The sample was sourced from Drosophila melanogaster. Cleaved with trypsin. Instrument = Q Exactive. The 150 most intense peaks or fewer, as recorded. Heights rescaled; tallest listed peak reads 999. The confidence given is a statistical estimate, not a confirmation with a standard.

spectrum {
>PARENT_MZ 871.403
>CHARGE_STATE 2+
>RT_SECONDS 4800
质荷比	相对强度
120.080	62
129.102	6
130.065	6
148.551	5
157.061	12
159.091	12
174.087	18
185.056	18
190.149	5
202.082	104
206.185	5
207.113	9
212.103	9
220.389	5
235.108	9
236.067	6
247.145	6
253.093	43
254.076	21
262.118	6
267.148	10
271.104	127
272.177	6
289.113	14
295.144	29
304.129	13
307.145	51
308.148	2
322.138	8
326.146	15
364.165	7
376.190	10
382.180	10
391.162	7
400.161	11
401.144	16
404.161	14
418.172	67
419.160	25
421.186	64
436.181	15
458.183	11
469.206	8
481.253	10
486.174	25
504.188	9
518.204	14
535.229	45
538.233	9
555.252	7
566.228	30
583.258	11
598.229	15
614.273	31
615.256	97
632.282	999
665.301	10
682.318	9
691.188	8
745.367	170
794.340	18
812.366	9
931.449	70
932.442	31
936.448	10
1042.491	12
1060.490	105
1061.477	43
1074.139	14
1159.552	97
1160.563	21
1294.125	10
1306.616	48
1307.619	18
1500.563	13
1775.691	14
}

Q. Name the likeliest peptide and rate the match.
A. NSSFFVEWIPNNC[+57.0215]K
Certainty: 0.99

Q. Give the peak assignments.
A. 120.080 immonium F | 129.102 y1-H2O | 159.091 immonium W | 174.087 a2 | 185.056 b2-NH3 | 202.082 b2 | 207.113 SF-CO internal | 212.103 PN internal | 235.108 SF internal | 247.145 FV internal | 267.148 FF-CO internal | 271.104 b3-H2O | 289.113 b3 | 295.144 FF internal | 304.129 SSF-H2O internal | 307.145 y2 | 308.148 y2 isotope | 322.138 SSF internal | 326.146 PNN internal | 404.161 y3-NH3 | 418.172 b4-H2O | 419.160 b4-NH3 | 421.186 y3 | 436.181 b4 | 469.206 SSFF internal | 486.174 PNNC[+57.0215] internal | 518.204 y4-NH3 | 535.229 y4 | 555.252 a5 | 566.228 b5-NH3 | 583.258 b5 | 615.256 y5-NH3 | 632.282 y5 | 665.301 b6-NH3 | 682.318 b6 | 745.367 y6 | 794.340 b7-NH3 | 931.449 y7 | 1042.491 y8-H2O | 1060.490 y8 | 1159.552 y9 | 1160.563 y9 isotope | 1306.616 y10 | 1307.619 y10 isotope